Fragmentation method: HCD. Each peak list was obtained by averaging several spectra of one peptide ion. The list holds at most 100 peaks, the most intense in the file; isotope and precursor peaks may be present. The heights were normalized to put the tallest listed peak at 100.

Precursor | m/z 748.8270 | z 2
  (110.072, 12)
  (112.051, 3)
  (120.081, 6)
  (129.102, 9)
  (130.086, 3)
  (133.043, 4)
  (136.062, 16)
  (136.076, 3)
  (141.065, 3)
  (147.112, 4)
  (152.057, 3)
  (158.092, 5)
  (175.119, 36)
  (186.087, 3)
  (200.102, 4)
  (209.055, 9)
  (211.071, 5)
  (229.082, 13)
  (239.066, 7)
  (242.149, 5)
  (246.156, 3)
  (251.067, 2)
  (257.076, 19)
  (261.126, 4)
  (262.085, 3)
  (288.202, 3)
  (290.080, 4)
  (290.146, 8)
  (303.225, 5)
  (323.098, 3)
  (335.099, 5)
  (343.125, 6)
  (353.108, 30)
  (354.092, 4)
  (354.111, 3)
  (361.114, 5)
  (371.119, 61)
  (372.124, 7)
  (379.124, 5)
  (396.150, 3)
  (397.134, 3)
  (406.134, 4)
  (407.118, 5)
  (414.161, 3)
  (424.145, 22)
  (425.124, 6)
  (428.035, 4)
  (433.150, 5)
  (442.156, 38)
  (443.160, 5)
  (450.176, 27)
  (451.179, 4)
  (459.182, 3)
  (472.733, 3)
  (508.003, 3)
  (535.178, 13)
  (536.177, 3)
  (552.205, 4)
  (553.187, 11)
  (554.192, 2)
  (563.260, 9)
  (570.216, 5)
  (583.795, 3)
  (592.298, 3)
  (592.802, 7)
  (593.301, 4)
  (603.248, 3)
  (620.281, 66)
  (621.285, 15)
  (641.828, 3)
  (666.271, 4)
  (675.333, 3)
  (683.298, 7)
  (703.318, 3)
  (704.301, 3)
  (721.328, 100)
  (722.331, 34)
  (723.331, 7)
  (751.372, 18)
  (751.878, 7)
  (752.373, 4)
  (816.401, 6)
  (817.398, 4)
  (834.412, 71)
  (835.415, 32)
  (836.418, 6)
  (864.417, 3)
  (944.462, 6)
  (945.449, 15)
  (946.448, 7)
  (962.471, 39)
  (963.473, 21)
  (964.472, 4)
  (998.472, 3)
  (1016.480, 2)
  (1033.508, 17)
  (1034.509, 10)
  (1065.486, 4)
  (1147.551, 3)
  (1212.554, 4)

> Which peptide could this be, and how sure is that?
1) M[Oxidation]SDNAQLTGLC[Carbamidomethyl]DR [secure, 99%]

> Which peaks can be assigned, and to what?
imm(C(cam)): 133.043
y1-NH3: 158.092
y1: 175.119
internal-NA: 186.087
internal-AQ: 200.102
internal-QL: 242.149
y2: 290.146
y3-NH3: 433.150
y3: 450.176
y3 M+1: 451.179
y8-H2O++: 472.733
b5: 535.178
b5 M+1: 536.177
y4: 563.260
y5: 620.281
y5 M+1: 621.285
y6-H2O: 703.318
y6-NH3: 704.301
y6: 721.328
y6 M+1: 722.331
y6 M+2: 723.331
y7-H2O: 816.401
y7-H2O M+1: 817.398
y7: 834.412
y7 M+1: 835.415
y7 M+2: 836.418
y8-H2O: 944.462
y8-NH3: 945.449
y8-NH3 M+1: 946.448
y8: 962.471
y8 M+1: 963.473
y8 M+2: 964.472
y9-NH3: 1016.480
y9: 1033.508
y9 M+1: 1034.509
y10: 1147.551

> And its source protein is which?
Ribonuclease T (rnt, P30014), residues 1 to 13.

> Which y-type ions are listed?
y1, y2, y3, y4, y5, y6, y7, y8, y9 and y10.